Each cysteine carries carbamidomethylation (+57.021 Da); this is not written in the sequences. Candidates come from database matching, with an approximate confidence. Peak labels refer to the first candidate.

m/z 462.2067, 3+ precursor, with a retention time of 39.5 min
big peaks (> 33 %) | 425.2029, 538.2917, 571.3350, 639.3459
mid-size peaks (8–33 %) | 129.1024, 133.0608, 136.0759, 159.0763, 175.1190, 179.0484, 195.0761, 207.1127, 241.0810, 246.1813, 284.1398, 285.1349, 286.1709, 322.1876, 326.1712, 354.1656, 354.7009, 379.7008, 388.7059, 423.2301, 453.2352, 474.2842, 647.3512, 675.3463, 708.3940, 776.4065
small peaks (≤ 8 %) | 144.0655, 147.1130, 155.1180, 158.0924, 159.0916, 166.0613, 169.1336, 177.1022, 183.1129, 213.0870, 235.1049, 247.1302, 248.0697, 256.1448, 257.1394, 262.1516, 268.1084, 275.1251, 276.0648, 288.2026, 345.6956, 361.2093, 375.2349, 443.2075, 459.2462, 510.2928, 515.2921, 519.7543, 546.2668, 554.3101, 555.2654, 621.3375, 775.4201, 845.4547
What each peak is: 175.1190 -> y1; 262.1516 -> y2; 375.2349 -> y3; 639.3459 -> y5; 776.4065 -> y6; 388.7059 -> y6^2; 519.7543 -> y8^2; 276.0648 -> b2; 158.0924 -> y1-17; 621.3375 -> y5-18; 379.7008 -> y6-18^2; 453.2352 -> y7-18^2; 546.2668 -> y9-18^2; 248.0697 -> a2; 136.0759 -> imm. Y
Peptide call: DCADFHTYLSR
Reliability: near certain
Modified residues: only the fixed ones | Calculated mass: 1383.5877 Da | Cleavages seen: 7 of 10 | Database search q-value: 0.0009 | Measured neutral mass: 1383.598 Da | Cleavage: one end was not made by the enzyme | Residues the ladder does not order: D1-C2, D4-F5, T7-Y8

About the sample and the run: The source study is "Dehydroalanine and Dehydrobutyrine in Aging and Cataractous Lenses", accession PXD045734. Source organism: Homo sapiens. The sample: material: lens fiber cells; extract: urea-insoluble fraction; lens region: inner nucleus. Enzyme: trypsin. Acquisition: HCD on Q Exactive.